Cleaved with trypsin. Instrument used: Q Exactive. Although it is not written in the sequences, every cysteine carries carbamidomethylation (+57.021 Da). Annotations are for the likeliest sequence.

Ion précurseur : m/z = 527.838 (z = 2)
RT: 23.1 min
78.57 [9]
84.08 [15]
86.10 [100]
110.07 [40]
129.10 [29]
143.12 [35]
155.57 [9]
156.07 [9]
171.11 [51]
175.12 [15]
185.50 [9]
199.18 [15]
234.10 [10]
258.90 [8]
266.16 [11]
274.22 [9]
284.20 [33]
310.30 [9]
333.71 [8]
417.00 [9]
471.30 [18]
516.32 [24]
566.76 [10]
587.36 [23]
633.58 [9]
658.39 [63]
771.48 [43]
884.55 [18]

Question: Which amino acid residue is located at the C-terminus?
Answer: Residue: arginine (R).

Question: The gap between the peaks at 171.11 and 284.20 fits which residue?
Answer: Spacing 113.09 -> leucine or isoleucine (L/I), residue mass 113.08.

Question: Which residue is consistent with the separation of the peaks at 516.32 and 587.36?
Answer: The spacing comes out at 71.04. That corresponds to alanine (A), residue mass 71.04.

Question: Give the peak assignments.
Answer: 175.12 -> y1 | 516.32 -> y5 | 587.36 -> y6 | 658.39 -> y7 | 771.48 -> y8 | 884.55 -> y9 | 171.11 -> b2 | 284.20 -> b3 | 143.12 -> a2 | 84.08 -> imm. K-NH3 | 86.10 -> imm. L/I

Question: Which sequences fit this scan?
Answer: AVILAAGVGKR
Reliability: secure
Next best: -

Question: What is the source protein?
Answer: Putative Sugar nucleotidyltransferase (NITMOv2_0604, A0A0K2G7Y4), residues 3 to 13.

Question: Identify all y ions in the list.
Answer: y1, y5, y6, y7, y8 and y9.

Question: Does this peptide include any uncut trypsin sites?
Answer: Cleavage was missed after K10, for a total of 1.